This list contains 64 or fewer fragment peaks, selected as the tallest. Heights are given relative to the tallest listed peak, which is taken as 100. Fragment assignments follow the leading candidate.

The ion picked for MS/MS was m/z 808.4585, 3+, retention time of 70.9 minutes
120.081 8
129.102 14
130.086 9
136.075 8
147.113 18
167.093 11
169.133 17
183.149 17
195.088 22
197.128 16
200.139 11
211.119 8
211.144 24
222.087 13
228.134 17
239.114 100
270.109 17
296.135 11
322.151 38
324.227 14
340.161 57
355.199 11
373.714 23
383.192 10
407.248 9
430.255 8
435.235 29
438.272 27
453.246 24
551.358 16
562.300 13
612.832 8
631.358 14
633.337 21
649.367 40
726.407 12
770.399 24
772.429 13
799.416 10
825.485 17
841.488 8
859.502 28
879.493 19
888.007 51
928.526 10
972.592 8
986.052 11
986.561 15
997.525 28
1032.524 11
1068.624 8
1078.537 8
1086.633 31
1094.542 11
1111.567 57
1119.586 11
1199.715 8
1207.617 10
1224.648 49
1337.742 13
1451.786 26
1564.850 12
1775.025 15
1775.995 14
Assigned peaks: 147.113 is y(1), 562.300 is y(5), 633.337 is y(6), 770.399 is y(7), 997.525 is y(10), 1111.567 is y(11), 1224.648 is y(12), 612.832 is y(12)++, 1337.742 is y(13), 1451.786 is y(14), 1564.850 is y(15), 888.007 is y(17)++, 986.052 is y(19)++, 239.114 is b(2), 340.161 is b(3), 453.246 is b(4), 649.367 is b(6), 373.714 is b(7)++, 859.502 is b(8), 430.255 is b(8)++, 972.592 is b(9), 1086.633 is b(10), 1199.715 is b(11), 129.102 is y(1)-H2O, 130.086 is y(1)-NH3, 1094.542 is y(11)-NH3, 1207.617 is y(12)-NH3, 879.493 is y(17)-NH3++, 322.151 is b(3)-H2O, 435.235 is b(4)-H2O, 631.358 is b(6)-H2O, 841.488 is b(8)-H2O, 1068.624 is b(10)-H2O, 211.119 is a(2), 169.133 is int. PV-CO, 183.149 is int. LP-CO, 197.128 is int. PV, 200.139 is int. LN-CO, 211.144 is int. LP, 228.134 is int. LN, 324.227 is int. PLL, 438.272 is int. PLLN, 551.358 is int. PLLNI, 986.561 is y(19)++ isotope
Ranking:
#1 THTLPVPLLNILNGGLHAGNMLK, 0.99
PTMs: none; Backbone bonds with an ion: 15 of 22; Observed mass: 2422.354 Da; Order not fixed by the main ion series: T1-H2, P5-V6, G14-L16, G19-L22

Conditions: Conditions of this sample: organism: Metallosphaera javensis; material: whole cells; treatment: none (host monoculture). Digestion protease: trypsin. Acquisition: HCD on Orbitrap Exploris 480.